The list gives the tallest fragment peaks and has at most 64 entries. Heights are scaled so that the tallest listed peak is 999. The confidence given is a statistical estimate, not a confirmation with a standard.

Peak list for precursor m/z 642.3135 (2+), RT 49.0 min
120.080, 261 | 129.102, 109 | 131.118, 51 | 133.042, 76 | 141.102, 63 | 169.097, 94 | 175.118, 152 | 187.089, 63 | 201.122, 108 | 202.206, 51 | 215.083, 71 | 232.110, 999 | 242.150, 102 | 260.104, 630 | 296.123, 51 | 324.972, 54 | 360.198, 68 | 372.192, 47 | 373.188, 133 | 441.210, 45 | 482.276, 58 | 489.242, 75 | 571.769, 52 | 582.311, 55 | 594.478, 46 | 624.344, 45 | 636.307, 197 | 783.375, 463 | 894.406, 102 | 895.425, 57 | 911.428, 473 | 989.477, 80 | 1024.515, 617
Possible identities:
* C[+57.0215]VLQFFEANR: almost certain
PTMs: carbamidomethylation on C1 | Molecular formula: C57H86N16O16S | Protein match: F-box C protein (fbxc-51, Q9N4X2) | Organism: Caenorhabditis elegans | Residues whose order the peaks leave open: C1-V2, A8-N9
Identified fragments:
120.080, 261 <imm. F> | 129.102, 109 <unassigned> | 131.118, 51 <unassigned> | 133.042, 76 <a1> | 141.102, 63 <unassigned> | 169.097, 94 <unassigned> | 175.118, 152 <y1> | 187.089, 63 <unassigned> | 201.122, 108 <unassigned> | 202.206, 51 <unassigned> | 215.083, 71 <unassigned> | 232.110, 999 <a2> | 242.150, 102 <internal-LQ> | 260.104, 630 <b2> | 296.123, 51 <unassigned> | 324.972, 54 <unassigned> | 360.198, 68 <y3> | 372.192, 47 <unassigned> | 373.188, 133 <b3> | 441.210, 45 <unassigned> | 482.276, 58 <unassigned> | 489.242, 75 <y4> | 571.769, 52 <unassigned> | 582.311, 55 <unassigned> | 594.478, 46 <unassigned> | 624.344, 45 <unassigned> | 636.307, 197 <y5> | 783.375, 463 <y6> | 894.406, 102 <y7-NH3> | 895.425, 57 <unassigned> | 911.428, 473 <y7> | 989.477, 80 <unassigned> | 1024.515, 617 <y8>

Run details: Material from Caenorhabditis elegans was analysed. Sample conditions: material: embryos; treatment: heat stress (26 °C); extract: GFP-Trap immunoprecipitation. Enzyme used for proteolysis: trypsin. The fragmentation method was HCD, and the measurements were made on Orbitrap Exploris 480.